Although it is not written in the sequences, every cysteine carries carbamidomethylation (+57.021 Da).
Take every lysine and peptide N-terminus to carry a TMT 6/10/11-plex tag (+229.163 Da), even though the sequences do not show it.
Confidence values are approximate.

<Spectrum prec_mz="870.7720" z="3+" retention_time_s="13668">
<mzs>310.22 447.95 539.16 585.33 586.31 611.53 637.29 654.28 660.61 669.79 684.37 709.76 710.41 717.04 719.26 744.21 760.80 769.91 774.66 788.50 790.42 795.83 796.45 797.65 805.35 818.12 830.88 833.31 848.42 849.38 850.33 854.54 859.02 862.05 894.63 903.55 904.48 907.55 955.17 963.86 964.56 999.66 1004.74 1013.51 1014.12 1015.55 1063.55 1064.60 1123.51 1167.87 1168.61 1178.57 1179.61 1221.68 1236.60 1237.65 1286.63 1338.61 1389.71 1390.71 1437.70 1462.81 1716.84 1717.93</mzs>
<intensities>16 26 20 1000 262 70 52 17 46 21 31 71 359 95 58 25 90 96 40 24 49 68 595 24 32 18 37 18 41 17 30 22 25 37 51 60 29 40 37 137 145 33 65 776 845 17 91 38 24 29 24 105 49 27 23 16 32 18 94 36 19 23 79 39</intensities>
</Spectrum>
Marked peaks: 585.33 = y5 | 684.37 = y6 +V | 894.63 = y8 +PL | 447.95 = y8(2+) | 1221.68 = y11 +PDD | 611.53 = y11(2+) | 717.04 = y13(2+) +PN | 774.66 = y14(2+) +D | 854.54 = y15(2+) +C | 790.42 = b5 | 903.55 = b6 +L | 1063.55 = b7 +C | 1178.57 = b8 +D | 1389.71 = b10 +PN | 1716.84 = b13 +PDD | 859.02 = b13(2+) | 907.55 = b14(2+) +P | 963.86 = b15(2+) +L | 1013.51 = b16(2+) +V | 955.17 = b15-H2O(2+) | 586.31 = y5+i | 904.48 = b6+i | 1064.60 = b7+i | 1179.61 = b8+i | 1390.71 = b10+i | 1717.93 = b13+i
Candidate sequences: {"SICSLLCDPNPDDPLVPEIAR": 0.90}
PTMs: only the fixed ones
Elemental formula: C109[13C]4H185N28[15N]O37S2
Theoretical neutral mass: 2609.3032 Da
Matched intensity: 51%
Cleavages seen: 9 of 20
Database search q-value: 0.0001
Termini: one end was not made by the enzyme
Order not fixed by the main ion series: S1-L5, P9-N10, P11-D13, P17-R21

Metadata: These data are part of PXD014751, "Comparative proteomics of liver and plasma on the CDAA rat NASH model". Taxon: Rattus norvegicus. The enzyme used for digestion was trypsin. Instrument: Orbitrap Fusion Lumos, CID. Fragment masses are of low resolution, good to about 0.5 m/z.